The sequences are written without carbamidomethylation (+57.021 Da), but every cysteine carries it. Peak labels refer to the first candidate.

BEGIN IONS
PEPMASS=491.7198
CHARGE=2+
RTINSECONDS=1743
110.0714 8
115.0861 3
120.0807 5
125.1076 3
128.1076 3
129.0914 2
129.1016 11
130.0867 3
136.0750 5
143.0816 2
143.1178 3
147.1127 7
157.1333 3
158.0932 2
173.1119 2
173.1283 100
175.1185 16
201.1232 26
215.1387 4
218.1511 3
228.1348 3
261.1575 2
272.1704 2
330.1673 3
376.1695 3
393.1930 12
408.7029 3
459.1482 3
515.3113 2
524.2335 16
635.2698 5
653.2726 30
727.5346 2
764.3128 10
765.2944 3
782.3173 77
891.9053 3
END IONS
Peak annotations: y1 +R = 175.1185, y3 +SM = 393.1930, y4 +M = 524.2335, y5 +E = 653.2726, y6 +E = 782.3173, b2 +SL = 201.1232, b3 +E = 330.1673, y1-NH3 = 158.0932, y3-NH3 = 376.1695, y5-H2O = 635.2698, y6-H2O = 764.3128, y6-NH3 = 765.2944, a2 = 173.1283
Top hit: SLEEMSMR 99%
PTMs: none
Theoretical neutral mass: 981.4260 Da
Mass error: -0.9 ppm
Explained intensity: 78%
Stretches of unproven order: S1-L2, S6-M7

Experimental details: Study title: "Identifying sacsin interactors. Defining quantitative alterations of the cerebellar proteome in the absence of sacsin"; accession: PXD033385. Organisms in this study: Homo sapiens and Mus musculus. The sample: strain: C57BL/6; material: cerebellum; genotype: Sacs knockout; extract: whole tissue lysate (8 M urea); method: Orbitrap Exploris 480. Proteins were cut into peptides with trypsin. Tandem mass spectra were obtained by HCD.